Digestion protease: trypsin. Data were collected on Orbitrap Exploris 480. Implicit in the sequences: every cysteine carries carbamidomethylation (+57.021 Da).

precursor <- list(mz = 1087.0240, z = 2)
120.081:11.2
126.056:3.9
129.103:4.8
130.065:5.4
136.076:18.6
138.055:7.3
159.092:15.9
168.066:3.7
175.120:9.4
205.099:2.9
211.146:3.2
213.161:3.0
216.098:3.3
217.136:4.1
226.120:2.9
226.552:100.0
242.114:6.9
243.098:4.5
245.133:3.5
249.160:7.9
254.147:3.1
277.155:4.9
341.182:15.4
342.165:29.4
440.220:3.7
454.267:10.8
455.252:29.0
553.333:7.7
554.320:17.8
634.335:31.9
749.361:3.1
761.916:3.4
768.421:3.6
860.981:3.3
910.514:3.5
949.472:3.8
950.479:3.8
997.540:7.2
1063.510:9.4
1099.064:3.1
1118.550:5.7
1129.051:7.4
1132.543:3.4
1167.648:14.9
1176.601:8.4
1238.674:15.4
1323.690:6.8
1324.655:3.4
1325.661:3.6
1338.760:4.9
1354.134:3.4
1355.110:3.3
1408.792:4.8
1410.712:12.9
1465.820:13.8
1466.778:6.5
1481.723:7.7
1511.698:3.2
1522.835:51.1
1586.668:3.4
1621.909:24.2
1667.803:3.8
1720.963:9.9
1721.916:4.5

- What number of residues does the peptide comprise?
  It has 19 residues.

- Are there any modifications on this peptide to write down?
  Modifications to report: none.

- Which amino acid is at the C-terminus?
  R, arginine.

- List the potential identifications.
  LMSSSWASFINSLDPNTFR, almost certain

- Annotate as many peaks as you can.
  120.081 (F immonium), 159.092 (W immonium), 175.120 (y1+), 217.136 (a2+), 245.133 (b2+), 634.335 (y5+), 749.361 (y6+), 949.472 (y8+), 950.479 (y8+ M+1), 1063.510 (y9+), 1176.601 (y10+), 1323.690 (y11+), 1410.712 (y12+), 1481.723 (y13+), 1667.803 (y14+)

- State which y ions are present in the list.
  y1, y5, y6, y8, y9, y10, y11, y12, y13 and y14.

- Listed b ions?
  b2.

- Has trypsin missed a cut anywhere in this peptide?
  No.

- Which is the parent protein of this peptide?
  Carboxylic ester hydrolase (FOMPIDRAFT_1126992, S8FIV2, Fomitopsis schrenkii), residues 499 to 517.